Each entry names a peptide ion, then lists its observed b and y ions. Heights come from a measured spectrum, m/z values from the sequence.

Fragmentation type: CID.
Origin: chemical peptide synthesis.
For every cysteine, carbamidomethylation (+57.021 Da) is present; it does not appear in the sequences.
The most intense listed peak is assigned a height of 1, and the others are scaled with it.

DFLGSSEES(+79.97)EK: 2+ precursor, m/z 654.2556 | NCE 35
1161.398 <0.02> b10
1045.409 <0.43> y9
932.324 <1.00> y8
875.303 <0.21> y7
865.357 <0.27> b8
788.271 <0.23> y6
736.315 <0.11> b7
701.239 <0.04> y5
607.272 <0.06> b6
596.742 <0.42> y10++
572.196 <0.10> y4
523.208 <0.97> y9++
520.240 <0.15> b5
466.666 <0.35> y8++
443.154 <0.15> y3
438.155 <0.06> y7++
433.208 <0.15> b4
394.639 <0.02> y6++
376.187 <0.32> b3
276.155 <0.02> y2
263.103 <0.39> b2

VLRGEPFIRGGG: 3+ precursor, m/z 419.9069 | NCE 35
799.446 <0.06> b7
703.389 <0.12> y7
652.378 <0.08> b6
606.336 <0.23> y6
591.841 <0.05> b11++
579.823 <0.19> y11++
563.330 <0.04> b10++
555.325 <0.59> b5
534.819 <0.15> b9++
523.281 <0.27> y10++
459.267 <0.94> y5
456.769 <0.17> b8++
426.282 <0.01> b4
400.227 <0.79> b7++
369.261 <0.53> b3
352.198 <1.00> y7++
346.183 <0.21> y4
326.692 <0.48> b6++
303.672 <0.04> y6++
278.166 <0.12> b5++
230.137 <0.09> y5++
213.160 <0.05> b2
190.082 <0.01> y3
185.134 <0.08> b3++
173.595 <0.02> y4++

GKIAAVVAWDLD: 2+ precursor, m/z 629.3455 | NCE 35
1124.646 <0.02> b11
1072.567 <0.03> y10
1011.562 <0.17> b10
959.483 <0.03> y9
896.535 <0.36> b9
888.446 <0.09> y8
817.409 <0.13> y7
718.341 <0.70> y6
710.456 <0.22> b8
639.419 <0.44> b7
619.272 <0.30> y5
600.835 <0.16> y11++
562.827 <0.15> b11++
548.235 <0.21> y4
540.350 <1.00> b6
506.285 <0.05> b10++
441.282 <0.13> b5
370.245 <0.07> b4
362.156 <0.08> y3
355.732 <0.03> b8++
299.208 <0.02> b3
270.679 <0.01> b6++
247.129 <0.05> y2

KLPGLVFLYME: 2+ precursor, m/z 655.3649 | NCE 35
1181.627 <0.01> y10
1162.669 <0.39> b10
1068.543 <0.90> y9
1031.629 <1.00> b9
971.491 <0.02> y8
914.469 <0.01> y7
868.565 <0.60> b8
801.385 <0.41> y6
755.481 <0.24> b7
702.317 <0.46> y5
608.413 <0.58> b6
581.838 <0.52> b10++
555.248 <0.23> y4
516.318 <0.18> b9++
509.345 <0.38> b5
442.164 <0.25> y3
434.786 <0.02> b8++
396.261 <0.01> b4
339.239 <0.02> b3
279.101 <0.41> y2
242.186 <0.16> b2

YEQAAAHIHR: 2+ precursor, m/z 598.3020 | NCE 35
1032.533 <0.02> y9
1021.485 <0.38> b9
903.491 <0.22> y8
884.426 <0.33> b8
775.432 <0.65> y7
771.342 <0.15> b7
704.395 <1.00> y6
634.283 <0.42> b6
633.358 <0.67> y5
563.246 <0.38> b5
562.321 <0.87> y4
516.770 <0.16> y9++
511.246 <0.07> b9++
492.209 <0.07> b4
452.249 <0.42> y8++
425.262 <0.51> y3
421.172 <0.24> b3
388.220 <0.04> y7++
312.178 <0.38> y2
293.113 <0.24> b2
175.119 <0.07> y1

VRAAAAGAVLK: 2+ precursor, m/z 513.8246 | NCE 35
880.536 <0.56> b10
771.472 <0.13> y9
767.452 <1.00> b9
700.435 <0.02> y8
668.384 <0.45> b8
629.398 <0.03> y7
597.347 <0.04> b7
558.361 <0.03> y6
540.325 <0.02> b6
487.324 <0.06> y5
469.288 <0.09> b5
464.290 <0.16> y10++
430.302 <0.02> y4
398.251 <0.04> b4
384.230 <0.05> b9++
359.265 <0.06> y3
350.721 <0.02> y8++
334.696 <0.07> b8++
327.214 <0.02> b3
299.177 <0.04> b7++
260.197 <0.17> y2
256.177 <0.03> b2
147.113 <0.02> y1

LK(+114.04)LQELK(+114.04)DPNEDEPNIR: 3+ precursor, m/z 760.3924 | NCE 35
1440.671 <0.01> y11
1198.533 <0.22> y10
1196.663 <0.32> b8
1083.506 <0.39> y9
1081.636 <0.10> b7
1053.029 <0.04> b16++
996.487 <0.01> b15++
986.454 <0.07> y8
962.474 <0.20> y15++
939.466 <0.01> b14++
905.932 <0.06> y14++
890.939 <0.11> b13++
872.411 <0.14> y7
841.903 <0.11> y13++
839.499 <0.14> b6
826.418 <0.06> b12++
777.381 <0.11> y12++
768.904 <0.02> b11++
743.368 <0.25> y6
726.414 <0.15> b5
720.839 <0.14> y11++
704.383 <0.07> b10++
647.362 <0.02> b9++
628.341 <0.24> y5
599.770 <0.18> y10++
598.835 <0.20> b8++
597.372 <0.07> b4
542.257 <1.00> y9++
541.322 <0.07> b7++
499.299 <0.38> y4
493.731 <0.01> y8++
469.313 <0.10> b3
402.246 <0.01> y3
356.229 <0.13> b2
299.190 <0.01> b4++